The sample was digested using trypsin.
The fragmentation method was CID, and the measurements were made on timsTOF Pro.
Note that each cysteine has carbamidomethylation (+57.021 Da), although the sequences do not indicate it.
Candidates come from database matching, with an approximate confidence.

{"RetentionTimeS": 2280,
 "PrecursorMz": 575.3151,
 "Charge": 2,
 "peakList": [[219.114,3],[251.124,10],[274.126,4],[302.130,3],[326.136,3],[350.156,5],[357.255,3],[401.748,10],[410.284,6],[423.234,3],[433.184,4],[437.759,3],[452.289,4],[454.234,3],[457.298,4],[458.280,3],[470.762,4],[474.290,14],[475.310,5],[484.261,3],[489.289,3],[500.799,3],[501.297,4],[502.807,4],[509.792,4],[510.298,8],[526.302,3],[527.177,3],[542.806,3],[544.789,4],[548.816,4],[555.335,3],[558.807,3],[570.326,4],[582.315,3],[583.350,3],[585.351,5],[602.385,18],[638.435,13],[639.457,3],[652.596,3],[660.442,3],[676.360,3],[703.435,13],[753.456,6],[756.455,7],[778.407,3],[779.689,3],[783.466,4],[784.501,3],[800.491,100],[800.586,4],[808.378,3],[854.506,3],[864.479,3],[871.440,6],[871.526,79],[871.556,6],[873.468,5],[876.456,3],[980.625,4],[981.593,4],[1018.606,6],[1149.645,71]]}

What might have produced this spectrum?
MFAPTKIWR
Conf.: firm
Alternative assignments: n/a

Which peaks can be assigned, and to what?
800.49 = y6; 871.53 = y7; 1149.65 = precursor; 602.39 = y4; 474.29 = y3; 703.44 = y5; 251.12 = a2; 1018.61 = y8; 585.35 = y4-NH3; 350.16 = b3; 501.30 = y8-NH3++; 783.47 = y6-NH3; 500.80 = y8-H2O++; 676.36 = b6; 854.51 = y7-NH3; 219.11 = int. FA

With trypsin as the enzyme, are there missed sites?
Yes, 1: after K6.